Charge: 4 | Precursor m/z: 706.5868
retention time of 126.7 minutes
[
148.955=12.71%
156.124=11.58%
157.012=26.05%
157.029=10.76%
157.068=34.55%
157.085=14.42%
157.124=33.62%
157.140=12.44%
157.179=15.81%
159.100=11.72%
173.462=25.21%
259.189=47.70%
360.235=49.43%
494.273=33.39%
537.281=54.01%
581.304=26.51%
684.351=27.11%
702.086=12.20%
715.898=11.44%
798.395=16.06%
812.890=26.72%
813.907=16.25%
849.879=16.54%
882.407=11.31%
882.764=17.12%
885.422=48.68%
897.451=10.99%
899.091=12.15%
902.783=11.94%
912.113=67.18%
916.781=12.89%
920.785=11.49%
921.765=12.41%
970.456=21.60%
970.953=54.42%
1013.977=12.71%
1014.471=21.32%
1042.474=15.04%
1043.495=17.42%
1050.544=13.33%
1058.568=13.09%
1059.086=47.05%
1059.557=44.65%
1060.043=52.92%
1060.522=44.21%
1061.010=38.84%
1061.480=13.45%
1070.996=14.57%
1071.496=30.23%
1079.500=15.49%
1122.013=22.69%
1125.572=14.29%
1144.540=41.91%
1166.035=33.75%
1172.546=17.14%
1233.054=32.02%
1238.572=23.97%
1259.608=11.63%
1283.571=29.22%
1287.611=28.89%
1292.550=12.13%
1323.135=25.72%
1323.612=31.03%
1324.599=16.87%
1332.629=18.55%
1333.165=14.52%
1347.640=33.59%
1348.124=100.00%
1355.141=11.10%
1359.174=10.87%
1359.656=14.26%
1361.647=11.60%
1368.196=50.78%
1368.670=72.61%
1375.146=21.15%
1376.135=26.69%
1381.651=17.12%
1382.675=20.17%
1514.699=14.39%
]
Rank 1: YAVWFGGSM(ox)LASTPEFYQVC(cam)HTKK (confidence 90%)
Mods: oxidation on M9 and carbamidomethylation on C20; Precursor mass error: -0.5 ppm; Share of listed intensity explained: 26%; Bonds covered: 9 of 23; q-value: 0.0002; Protein match: Actin-related protein 3 (Actr3, Q99JY9); Residues: 375-398; Organism: Mus musculus; Precursor neutral mass: 2822.318 Da
Identified fragments: 259.19 [z2] | 360.24 [z3] | 537.28 [c4] | 684.35 [c5] | 798.40 [c7] | 885.42 [c8] | 970.46 [z16^2] | 1013.98 [z17^2] | 1014.47 [z17^2+i] | 1042.47 [z18^2] | 1071.00 [z19^2] | 1071.50 [z19^2+i] | 1144.54 [z20^2] | 1233.05 [c21^2] | 1283.57 [c22^2] | 1323.61 [z10] | 1347.64 [c23^2]

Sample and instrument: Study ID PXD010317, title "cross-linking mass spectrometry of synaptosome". Sample species: Mus musculus. Recorded for this sample: run type: fraction series; strain: C57BL/6; material: hippocampus; extract: synaptosome fraction; treatment: DSSO cross-linking; fraction: SCX fraction 19. Cleaved with trypsin. Run on LTQ Orbitrap Elite, fragmented with ETD.